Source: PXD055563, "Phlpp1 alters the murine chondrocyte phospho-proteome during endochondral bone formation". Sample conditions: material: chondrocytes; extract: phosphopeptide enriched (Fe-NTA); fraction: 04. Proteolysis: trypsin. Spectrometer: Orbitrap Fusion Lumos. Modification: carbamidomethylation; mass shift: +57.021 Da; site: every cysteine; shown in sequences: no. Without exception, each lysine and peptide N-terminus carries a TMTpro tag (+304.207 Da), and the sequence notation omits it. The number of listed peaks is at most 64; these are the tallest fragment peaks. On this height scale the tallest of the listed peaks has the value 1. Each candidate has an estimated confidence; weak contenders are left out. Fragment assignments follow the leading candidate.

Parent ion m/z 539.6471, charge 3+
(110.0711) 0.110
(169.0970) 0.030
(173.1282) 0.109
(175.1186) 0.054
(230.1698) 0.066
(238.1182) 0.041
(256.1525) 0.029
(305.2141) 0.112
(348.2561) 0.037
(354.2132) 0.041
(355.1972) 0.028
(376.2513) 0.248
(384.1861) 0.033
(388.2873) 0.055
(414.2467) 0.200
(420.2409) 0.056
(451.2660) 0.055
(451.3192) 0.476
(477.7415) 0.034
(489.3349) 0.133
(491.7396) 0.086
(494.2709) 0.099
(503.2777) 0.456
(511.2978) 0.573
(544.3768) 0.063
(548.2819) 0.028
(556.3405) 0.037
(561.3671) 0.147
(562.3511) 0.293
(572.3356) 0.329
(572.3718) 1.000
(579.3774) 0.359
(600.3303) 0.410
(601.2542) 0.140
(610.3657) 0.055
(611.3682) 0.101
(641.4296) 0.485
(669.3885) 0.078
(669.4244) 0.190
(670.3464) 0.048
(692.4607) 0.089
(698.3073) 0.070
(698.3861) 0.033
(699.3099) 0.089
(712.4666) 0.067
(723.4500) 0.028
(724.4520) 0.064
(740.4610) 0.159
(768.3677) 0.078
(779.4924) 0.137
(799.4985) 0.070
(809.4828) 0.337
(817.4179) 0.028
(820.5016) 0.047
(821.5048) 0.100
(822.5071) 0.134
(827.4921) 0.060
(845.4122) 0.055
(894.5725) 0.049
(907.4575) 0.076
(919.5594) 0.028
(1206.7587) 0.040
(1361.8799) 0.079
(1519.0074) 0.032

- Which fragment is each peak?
  * 305.21 = cleaved tag
* 348.26 = a1+
* 376.25 = b1+
* 451.32 = y1+
* 489.33 = b2+
* 561.37 = y2-H2O+
* 562.35 = y2-NH3+
* 572.37 = b3-H3PO4+
* 579.38 = y2+
* 669.42 = b4-H3PO4+
* 670.35 = b3+
* 692.46 = y3+
* 740.46 = b5-H3PO4+
* 779.49 = y4+
* 827.49 = b6-H3PO4+
* 907.46 = b6-H2O+

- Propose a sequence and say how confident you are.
  ALT[+79.9663]PASLQK (confidence 0.99)

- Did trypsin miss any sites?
  No missed sites.

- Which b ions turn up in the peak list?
  b1, b2 and b3.